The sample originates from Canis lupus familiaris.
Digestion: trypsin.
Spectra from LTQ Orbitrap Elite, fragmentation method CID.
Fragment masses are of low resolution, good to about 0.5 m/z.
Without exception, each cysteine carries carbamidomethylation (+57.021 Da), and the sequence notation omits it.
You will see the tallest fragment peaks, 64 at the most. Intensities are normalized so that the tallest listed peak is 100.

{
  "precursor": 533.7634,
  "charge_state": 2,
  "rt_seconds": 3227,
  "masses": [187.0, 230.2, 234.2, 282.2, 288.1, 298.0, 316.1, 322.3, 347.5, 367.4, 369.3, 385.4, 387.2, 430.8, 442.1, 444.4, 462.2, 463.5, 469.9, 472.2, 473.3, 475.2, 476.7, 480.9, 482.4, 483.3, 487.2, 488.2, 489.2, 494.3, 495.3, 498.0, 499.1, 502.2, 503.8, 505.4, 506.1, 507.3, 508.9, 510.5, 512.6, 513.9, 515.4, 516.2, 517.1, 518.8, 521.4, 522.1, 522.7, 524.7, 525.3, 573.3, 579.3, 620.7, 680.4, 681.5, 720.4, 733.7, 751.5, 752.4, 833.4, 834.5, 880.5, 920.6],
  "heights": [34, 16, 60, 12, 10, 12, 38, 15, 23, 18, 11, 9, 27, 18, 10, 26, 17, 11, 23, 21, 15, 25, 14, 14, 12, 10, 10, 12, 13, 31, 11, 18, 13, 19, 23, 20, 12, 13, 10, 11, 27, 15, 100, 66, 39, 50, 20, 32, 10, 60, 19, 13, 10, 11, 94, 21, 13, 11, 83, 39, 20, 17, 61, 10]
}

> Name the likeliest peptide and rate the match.
DAEAWFLSK
Chance of being right: 99%

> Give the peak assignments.
187.0  b2
234.2  y2
288.1  a3
316.1  b3
369.3  b4-H2O
387.2  b4
494.3  y4
495.3  y4+i
524.7  prec-H2O^2
573.3  b5
680.4  y5
681.5  y5+i
720.4  b6
751.5  y6
752.4  y6+i
833.4  b7
880.5  y7
920.6  b8